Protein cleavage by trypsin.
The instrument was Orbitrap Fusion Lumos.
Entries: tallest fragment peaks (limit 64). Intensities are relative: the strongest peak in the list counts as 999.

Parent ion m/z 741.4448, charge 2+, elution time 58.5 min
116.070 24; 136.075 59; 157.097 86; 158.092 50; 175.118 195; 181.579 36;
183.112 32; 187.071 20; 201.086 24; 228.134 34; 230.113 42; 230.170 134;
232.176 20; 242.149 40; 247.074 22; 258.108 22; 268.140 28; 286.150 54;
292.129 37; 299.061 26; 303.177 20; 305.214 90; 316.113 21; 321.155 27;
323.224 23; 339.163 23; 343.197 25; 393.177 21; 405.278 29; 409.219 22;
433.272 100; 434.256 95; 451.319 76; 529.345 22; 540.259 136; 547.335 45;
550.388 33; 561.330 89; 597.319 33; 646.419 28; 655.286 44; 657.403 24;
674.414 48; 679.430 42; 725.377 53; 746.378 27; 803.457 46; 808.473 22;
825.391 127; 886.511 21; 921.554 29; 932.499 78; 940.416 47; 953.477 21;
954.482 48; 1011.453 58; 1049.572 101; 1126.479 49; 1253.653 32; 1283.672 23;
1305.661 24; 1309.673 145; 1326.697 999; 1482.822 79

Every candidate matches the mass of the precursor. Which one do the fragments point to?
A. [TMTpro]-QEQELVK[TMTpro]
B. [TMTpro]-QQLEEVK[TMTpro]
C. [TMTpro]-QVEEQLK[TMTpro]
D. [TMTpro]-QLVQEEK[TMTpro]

Option B.

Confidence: firm
Assigned peaks: 433.272: b1; 305.214: tag ion; 561.330: b2; 932.499: b5; 451.319: y1; 674.414: b3; 803.457: b4; 679.430: y3; 550.388: y2; 405.278: a1; 921.554: y5; 646.419: a3; 808.473: y4
Likely also present: [TMTpro]-EYQTQLIQR (2+), giving 175.118: y1; 303.177: y2; 529.345: y4; 597.319: b2; 657.403: y5; 725.377: b3; 886.511: y7; 954.482: b5; 1049.572: y8